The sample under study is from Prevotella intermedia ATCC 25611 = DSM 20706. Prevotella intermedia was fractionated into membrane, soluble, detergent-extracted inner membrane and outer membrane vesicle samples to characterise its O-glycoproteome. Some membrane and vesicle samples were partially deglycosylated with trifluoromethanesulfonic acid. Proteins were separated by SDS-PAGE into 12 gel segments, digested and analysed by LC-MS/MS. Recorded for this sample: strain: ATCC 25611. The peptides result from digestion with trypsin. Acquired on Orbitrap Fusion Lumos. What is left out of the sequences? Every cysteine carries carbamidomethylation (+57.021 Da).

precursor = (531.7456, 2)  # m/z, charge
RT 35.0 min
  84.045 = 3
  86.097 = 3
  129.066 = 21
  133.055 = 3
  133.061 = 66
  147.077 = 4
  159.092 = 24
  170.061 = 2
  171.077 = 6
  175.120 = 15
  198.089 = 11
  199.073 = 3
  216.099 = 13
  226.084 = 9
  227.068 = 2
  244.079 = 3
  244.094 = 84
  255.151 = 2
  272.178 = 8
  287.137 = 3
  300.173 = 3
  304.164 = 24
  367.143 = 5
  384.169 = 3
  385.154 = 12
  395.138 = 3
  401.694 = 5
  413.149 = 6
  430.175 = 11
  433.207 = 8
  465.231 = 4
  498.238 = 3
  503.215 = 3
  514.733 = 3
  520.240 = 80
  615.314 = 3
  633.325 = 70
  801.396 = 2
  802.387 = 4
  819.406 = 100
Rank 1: N(+0.98)QWLSEER
Probability correct: 0.75
Runners-up: NQ(+0.98)WLSEER (0.20)
The doubt is over which residue is modified.
Precursor neutral mass: 1061.477 Da
Peak labels for the leading candidate: 819.41 = y6, 244.09 = b2, 520.24 = y4, 633.33 = y5, 159.09 = Imm-W, 304.16 = y2, 175.12 = y1, 216.10 = a2, 430.18 = b3, 226.08 = b2-H2O, 272.18 = int(WL-CO), 433.21 = y3, 413.15 = b3-NH3, 401.69 = y6-NH3++, 802.39 = y6-NH3, 465.23 = y7-H2O++, 84.05 = Imm-E-H2O, 86.10 = Imm-L/I, 287.14 = y2-NH3, 615.31 = y5-H2O, 503.22 = y4-NH3, 300.17 = int(WL), 801.40 = y6-H2O, 227.07 = b2-NH3